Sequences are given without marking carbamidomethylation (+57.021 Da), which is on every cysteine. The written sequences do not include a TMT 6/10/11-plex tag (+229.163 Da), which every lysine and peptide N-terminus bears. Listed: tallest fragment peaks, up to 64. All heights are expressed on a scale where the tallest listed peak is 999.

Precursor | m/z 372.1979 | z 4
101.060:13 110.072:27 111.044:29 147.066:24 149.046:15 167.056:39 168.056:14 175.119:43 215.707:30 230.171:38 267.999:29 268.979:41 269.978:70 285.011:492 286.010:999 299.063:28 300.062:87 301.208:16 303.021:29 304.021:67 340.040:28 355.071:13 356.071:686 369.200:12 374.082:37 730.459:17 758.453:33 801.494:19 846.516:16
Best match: RPFQAQCGHR (0.90)
Elemental formula: C60[13C]4H101N22[15N]O16S; Mass error: +0.2 ppm; Explained intensity: 6%
Interpreted peaks: 110.072 -> Imm-H, 175.119 -> y1+, 230.171 -> intact tag, 369.200 -> y3+, 730.459 -> a4+, 758.453 -> b4+

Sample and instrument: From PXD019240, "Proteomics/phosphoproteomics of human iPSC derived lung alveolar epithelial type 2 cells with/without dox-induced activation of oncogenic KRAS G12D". This sample is of Homo sapiens origin. Recorded for this sample: strain: iPSC line with NKX2-1 GFP and SFTPC tdTomato reporters; material: iPSC-derived alveolar epithelial type 2 cells; genotype: doxycycline-inducible KRAS G12D in AAVS1; extract: whole proteome; tmt mix: doxycycline vs vehicle. enzyme=trypsin. Data acquired on Q Exactive HF-X. Fragment m/z values are singly charged equivalents where a charge could be assigned, and as recorded otherwise.